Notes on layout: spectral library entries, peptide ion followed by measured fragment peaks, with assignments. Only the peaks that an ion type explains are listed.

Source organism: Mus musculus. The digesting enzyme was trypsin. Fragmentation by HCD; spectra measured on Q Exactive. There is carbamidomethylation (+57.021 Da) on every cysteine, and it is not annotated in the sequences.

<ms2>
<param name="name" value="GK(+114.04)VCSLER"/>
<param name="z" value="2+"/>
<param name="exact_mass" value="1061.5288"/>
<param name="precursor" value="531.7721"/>
<MZ>175.1189 282.1559 283.1407 300.1663 304.1623 314.2167 342.2134 371.2390 381.2222 399.2354 417.2447 503.2596 504.2784 646.2970 664.3082 763.3763</MZ>
<h>16 2 8 22 6 1 9 6 2 11 3 16 17 2 64 100</h>
<label>"y1" "b2-H2O" "b2-NH3" "b2" "y2" "internal K(+114.04)V-CO" "internal K(+114.04)V" "a3" "b3-H2O" "b3" "y3" "y7++" "y4" "b5" "y5" "y6"</label>
</ms2>
Assignment confidence: 0.99

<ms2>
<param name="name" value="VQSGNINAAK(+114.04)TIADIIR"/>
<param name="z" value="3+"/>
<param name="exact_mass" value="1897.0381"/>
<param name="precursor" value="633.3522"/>
<MZ>175.1183 200.1377 211.1072 228.1342 259.1026 344.1922 401.2861 516.3159 587.3525 700.4354 801.4811 835.9602 1043.6233 1114.6505 1185.6879 1299.7369</MZ>
<h>18 8 36 60 31 9 34 11 60 36 100 11 38 40 40 28</h>
<label>"y1" "a2" "b2-NH3" "b2" "internal SGN" "internal K(+114.04)T" "y3" "y4" "y5" "y6" "y7" "y15++" "y8" "y9" "y10" "y11"</label>
</ms2>
Assignment confidence: 0.99

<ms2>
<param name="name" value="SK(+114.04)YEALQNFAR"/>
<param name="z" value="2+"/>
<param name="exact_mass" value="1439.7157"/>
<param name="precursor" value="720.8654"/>
<MZ>120.0809 136.0757 175.1188 246.1552 330.1766 364.1500 393.2236 406.2055 490.2365 493.2409 507.2664 635.3268 677.3499 693.3237 748.4096 819.4457 930.4735 931.4634 948.4900 1093.5452 1094.5247 1111.5542</MZ>
<h>10 11 12 8 23 3 7 8 2 16 16 21 2 2 22 41 2 2 48 2 7 100</h>
<label>"immonium F" "immonium Y" "y1" "y2" "b2" "internal YEA" "y3" "internal K(+114.04)Y" "y4-NH3" "b3" "y4" "y5" "y10++" "b5" "y6" "y7" "y8-H2O" "y8-NH3" "y8" "y9-H2O" "y9-NH3" "y9"</label>
</ms2>
Assignment confidence: 0.99